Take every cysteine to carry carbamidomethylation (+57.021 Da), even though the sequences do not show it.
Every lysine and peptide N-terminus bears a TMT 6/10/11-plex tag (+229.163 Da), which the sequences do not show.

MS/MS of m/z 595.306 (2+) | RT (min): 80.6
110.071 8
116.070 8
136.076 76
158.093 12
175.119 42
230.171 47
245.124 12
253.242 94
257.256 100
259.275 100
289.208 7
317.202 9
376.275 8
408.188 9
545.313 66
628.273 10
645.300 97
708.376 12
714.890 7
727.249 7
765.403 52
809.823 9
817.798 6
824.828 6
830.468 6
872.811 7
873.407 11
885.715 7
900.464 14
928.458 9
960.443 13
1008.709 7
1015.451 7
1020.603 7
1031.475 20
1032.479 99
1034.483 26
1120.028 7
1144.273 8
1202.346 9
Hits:
1. SLDYGYSR, 0.99
Elemental formula: C50[13C]4H81N12[15N]O17; Calculated mass: 1188.5978 Da; Matched intensity: 46%; Bonds covered: 6 of 7; Precursor neutral mass: 1188.597 Da; Stretches of unproven order: L2-D3
Explained peaks: [(136.08, "Y immonium"), (158.09, "y1-NH3"), (175.12, "y1"), (230.17, "intact tag"), (245.12, "y2-NH3"), (289.21, "a1"), (317.20, "b1"), (408.19, "y3-NH3"), (545.31, "b3"), (628.27, "y5-NH3"), (645.30, "y5"), (708.38, "b4"), (765.40, "b5"), (873.41, "y7"), (900.46, "a6"), (928.46, "b6")]

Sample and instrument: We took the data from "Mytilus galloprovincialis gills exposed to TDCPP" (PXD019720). Sample organism: Mytilus galloprovincialis. Recorded for this sample: run type: fraction series; material: gills; mixed conditions: control, solvent control (acetone) and TDCPP 10 µg/L at 7 and 28 days; extract: high pH reversed-phase peptide fraction; fraction: fraction 2. Protein cleavage by trypsin. Data were collected on LTQ Orbitrap Elite.